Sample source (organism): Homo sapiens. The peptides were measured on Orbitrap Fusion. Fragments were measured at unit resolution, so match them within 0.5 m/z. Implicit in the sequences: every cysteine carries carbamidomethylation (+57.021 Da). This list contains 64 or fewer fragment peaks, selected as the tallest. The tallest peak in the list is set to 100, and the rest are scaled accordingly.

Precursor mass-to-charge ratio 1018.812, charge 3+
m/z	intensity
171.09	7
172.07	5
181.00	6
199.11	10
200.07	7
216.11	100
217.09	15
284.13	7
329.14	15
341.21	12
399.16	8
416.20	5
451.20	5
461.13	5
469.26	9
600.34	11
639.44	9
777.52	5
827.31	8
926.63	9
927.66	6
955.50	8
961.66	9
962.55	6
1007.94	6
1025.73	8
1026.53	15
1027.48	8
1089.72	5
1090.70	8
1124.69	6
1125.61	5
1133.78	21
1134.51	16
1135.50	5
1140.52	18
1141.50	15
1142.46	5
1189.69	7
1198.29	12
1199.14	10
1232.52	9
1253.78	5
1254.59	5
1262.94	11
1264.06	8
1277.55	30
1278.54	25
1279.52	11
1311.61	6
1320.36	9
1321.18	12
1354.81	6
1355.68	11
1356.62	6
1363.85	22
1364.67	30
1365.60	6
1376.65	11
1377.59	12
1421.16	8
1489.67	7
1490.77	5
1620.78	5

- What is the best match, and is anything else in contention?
  #1 TNISDEESEQATEMLVHNAQNLMQSVK(+8) | 99%

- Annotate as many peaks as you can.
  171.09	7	y3²⁺
172.07	5	?
181.00	6	?
199.11	10	b2-NH3
200.07	7	?
216.11	100	b2
217.09	15	?
284.13	7	?
329.14	15	b3
341.21	12	y3
399.16	8	b4-NH3
416.20	5	b4
451.20	5	y4-H2O
461.13	5	?
469.26	9	y4
600.34	11	y5
639.44	9	y11²⁺
777.52	5	?
827.31	8	y7
926.63	9	?
927.66	6	?
955.50	8	y8
961.66	9	y17²⁺
962.55	6	?
1007.94	6	?
1025.73	8	y18²⁺
1026.53	15	y9
1027.48	8	y9 13C
1089.72	5	?
1090.70	8	?
1124.69	6	y20-H2O²⁺
1125.61	5	?
1133.78	21	y20²⁺
1134.51	16	?
1135.50	5	?
1140.52	18	y10
1141.50	15	y10 13C
1142.46	5	?
1189.69	7	?
1198.29	12	y21²⁺
1199.14	10	?
1232.52	9	?
1253.78	5	?
1254.59	5	?
1262.94	11	y22²⁺
1264.06	8	?
1277.55	30	y11
1278.54	25	y11 13C
1279.52	11	?
1311.61	6	?
1320.36	9	y23²⁺
1321.18	12	?
1354.81	6	?
1355.68	11	?
1356.62	6	?
1363.85	22	y24²⁺
1364.67	30	?
1365.60	6	?
1376.65	11	y12
1377.59	12	y12 13C
1421.16	8	?
1489.67	7	y13
1490.77	5	y13 13C
1620.78	5	y14

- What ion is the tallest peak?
  The peak at m/z 216.11 belongs to b2, i.e. the first 2 residues (TN), charge 1+.